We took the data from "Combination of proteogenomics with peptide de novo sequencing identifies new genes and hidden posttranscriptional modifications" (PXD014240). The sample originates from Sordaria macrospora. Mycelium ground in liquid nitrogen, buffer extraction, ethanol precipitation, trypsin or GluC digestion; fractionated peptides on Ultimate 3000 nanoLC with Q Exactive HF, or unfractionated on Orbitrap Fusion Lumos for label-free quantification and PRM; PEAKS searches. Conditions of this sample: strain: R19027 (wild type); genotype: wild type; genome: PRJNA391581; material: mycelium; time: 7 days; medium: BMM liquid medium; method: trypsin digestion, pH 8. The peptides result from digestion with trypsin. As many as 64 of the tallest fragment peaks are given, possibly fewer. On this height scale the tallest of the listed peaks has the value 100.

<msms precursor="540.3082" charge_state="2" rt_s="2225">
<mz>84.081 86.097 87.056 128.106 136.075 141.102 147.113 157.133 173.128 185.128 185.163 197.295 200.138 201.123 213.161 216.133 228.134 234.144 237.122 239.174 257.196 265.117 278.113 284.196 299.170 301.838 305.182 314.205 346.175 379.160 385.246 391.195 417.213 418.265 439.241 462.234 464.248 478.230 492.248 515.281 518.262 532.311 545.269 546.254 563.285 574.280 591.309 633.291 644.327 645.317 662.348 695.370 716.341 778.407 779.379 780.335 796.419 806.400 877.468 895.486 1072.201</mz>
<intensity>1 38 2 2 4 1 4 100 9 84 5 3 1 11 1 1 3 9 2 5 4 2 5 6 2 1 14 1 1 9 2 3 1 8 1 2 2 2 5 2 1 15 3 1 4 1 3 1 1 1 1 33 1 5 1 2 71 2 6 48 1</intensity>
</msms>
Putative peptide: ALVTYNLASK (prob. 0.99)
Modified residues: none
Formula: C49H82N12O15
Calculated mass: 1078.6023 Da
Precursor error: -0.4 ppm
Cleavages seen: 8 of 9
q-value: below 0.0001
Protein: Cellular morphogenesis protein (SMACR_00426, A0A8S8ZSJ4)
Residues: 918-927
Protein's organism: Sordaria macrospora
Annotation: 147.113 y1; 234.144 y2; 305.182 y3; 418.265 y4; 532.311 y5; 695.370 y6; 796.419 y7; 895.486 y8; 185.128 b2; 284.196 b3; 385.246 b4; 662.348 b6; 216.133 y2-H2O; 515.281 y5-NH3; 778.407 y7-H2O; 877.468 y8-H2O; 439.241 y8-H2O^2; 645.317 b6-NH3; 157.133 a2; 173.128 int VT-CO; 185.163 int LV-CO; 200.138 int NL-CO; 201.123 int VT; 213.161 int LV; 228.134 int NL; 237.122 int TY-CO; 265.117 int TY; 278.113 int YN; 299.170 int NLA; 314.205 int LVT; 379.160 int TYN; 391.195 int YNL; 462.234 int YNLA; 478.230 int VTYN; 492.248 int TYNL; 84.081 imm(K-NH3); 86.097 imm(L/I); 87.056 imm(N); 136.075 imm(Y)